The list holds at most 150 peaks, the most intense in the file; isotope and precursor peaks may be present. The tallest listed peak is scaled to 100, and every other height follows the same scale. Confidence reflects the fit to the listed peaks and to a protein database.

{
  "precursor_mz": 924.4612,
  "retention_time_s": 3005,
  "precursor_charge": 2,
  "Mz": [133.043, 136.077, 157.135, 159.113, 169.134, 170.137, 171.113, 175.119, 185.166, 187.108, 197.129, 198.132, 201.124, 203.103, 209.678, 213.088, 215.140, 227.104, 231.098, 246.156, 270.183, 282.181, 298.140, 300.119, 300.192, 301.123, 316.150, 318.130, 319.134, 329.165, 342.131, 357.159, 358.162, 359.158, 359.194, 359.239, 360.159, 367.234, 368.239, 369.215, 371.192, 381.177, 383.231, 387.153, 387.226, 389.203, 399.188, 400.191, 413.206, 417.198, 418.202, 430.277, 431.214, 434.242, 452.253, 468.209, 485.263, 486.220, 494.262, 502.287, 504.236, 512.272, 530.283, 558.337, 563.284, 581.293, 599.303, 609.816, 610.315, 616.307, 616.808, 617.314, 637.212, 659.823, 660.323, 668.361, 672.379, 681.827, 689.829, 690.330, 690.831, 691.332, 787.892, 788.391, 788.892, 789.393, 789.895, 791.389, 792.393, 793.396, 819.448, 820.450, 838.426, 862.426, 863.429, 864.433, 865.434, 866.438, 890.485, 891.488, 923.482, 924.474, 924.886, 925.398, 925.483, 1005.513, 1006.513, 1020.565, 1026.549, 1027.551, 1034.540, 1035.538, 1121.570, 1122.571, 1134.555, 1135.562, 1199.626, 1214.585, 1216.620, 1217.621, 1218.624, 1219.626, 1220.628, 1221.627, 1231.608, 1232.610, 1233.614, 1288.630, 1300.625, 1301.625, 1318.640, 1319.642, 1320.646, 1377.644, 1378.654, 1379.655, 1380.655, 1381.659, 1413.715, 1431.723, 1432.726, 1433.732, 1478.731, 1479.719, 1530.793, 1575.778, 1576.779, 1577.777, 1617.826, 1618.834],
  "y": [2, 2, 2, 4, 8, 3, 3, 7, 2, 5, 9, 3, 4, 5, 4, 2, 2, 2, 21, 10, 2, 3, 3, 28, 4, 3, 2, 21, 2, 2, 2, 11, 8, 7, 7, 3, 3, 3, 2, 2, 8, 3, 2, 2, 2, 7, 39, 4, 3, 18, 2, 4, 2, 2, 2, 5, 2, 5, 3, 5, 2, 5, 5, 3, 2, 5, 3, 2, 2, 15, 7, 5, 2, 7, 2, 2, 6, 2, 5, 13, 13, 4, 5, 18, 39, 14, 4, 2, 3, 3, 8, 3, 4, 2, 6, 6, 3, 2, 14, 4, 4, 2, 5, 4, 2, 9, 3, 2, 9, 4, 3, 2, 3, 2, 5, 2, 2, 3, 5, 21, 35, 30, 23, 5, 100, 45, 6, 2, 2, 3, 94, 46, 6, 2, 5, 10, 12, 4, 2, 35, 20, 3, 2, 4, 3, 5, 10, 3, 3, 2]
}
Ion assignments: 159.113 [internal SV-CO]; 175.119 [y1]; 187.108 [internal SV]; 201.124 [internal IS]; 203.103 [a2]; 213.088 [b2-H2O]; 227.104 [internal PE]; 231.098 [b2]; 246.156 [y2]; 282.181 [internal SVI-H2O]; 298.140 [internal ESV-H2O]; 300.119 [b3-H2O]; 300.192 [internal SVI]; 301.123 [b3-H2O iso1]; 316.150 [internal ESV]; 318.130 [b3]; 319.134 [b3 iso1]; 342.131 [internal PED]; 359.239 [y3]; 387.226 [internal SVIS]; 389.203 [a4]; 399.188 [b4-H2O]; 400.191 [b4-H2O iso1]; 417.198 [b4]; 418.202 [b4 iso1]; 430.277 [y4]; 502.287 [a5]; 512.272 [b5-H2O]; 530.283 [b5]; 558.337 [y5]; 599.303 [b6-H2O]; 616.307 [y11++]; 616.808 [y11++ iso1]; 617.314 [y11++ iso2]; 659.823 [y12++]; 660.323 [y12++ iso1]; 672.379 [y6]; 819.448 [y7]; 820.450 [y7 iso1]; 890.485 [y8]; 891.488 [y8 iso1]; 1005.513 [y9]; 1006.513 [y9 iso1]; 1134.555 [y10]; 1135.562 [y10 iso1]; 1214.585 [y11-NH3]; 1231.608 [y11]; 1232.610 [y11 iso1]; 1233.614 [y11 iso2]; 1300.625 [y12-H2O]; 1301.625 [y12-H2O iso1]; 1318.640 [y12]; 1319.642 [y12 iso1]; 1320.646 [y12 iso2]; 1413.715 [y13-H2O]; 1431.723 [y13]; 1432.726 [y13 iso1]; 1433.732 [y13 iso2]; 1530.793 [y14]; 1617.826 [y15]; 1618.834 [y15 iso1]
Candidates:
* TESVISPEDAFNQAIAR	0.99
Modified residues: none
Chemical formula: C79H126N22O29
Theoretical neutral mass: 1846.9061 Da
Intensity explained: 58%
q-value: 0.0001
Organism: Synechocystis sp.
Precursor neutral mass: 1846.908 Da

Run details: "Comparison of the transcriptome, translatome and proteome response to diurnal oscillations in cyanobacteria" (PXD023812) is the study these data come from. The sample is from Synechocystis sp. PCC 6803 substr. GT-I. Recorded for this sample: strain: PCC 6803 substrain GT-I; material: cells; medium: BG-11; setting: turbidostat photobioreactor, artificial day-night light regime, 7% CO2. The enzyme used for digestion was trypsin. Instrument used: Q Exactive HF. Fragmentation used: HCD.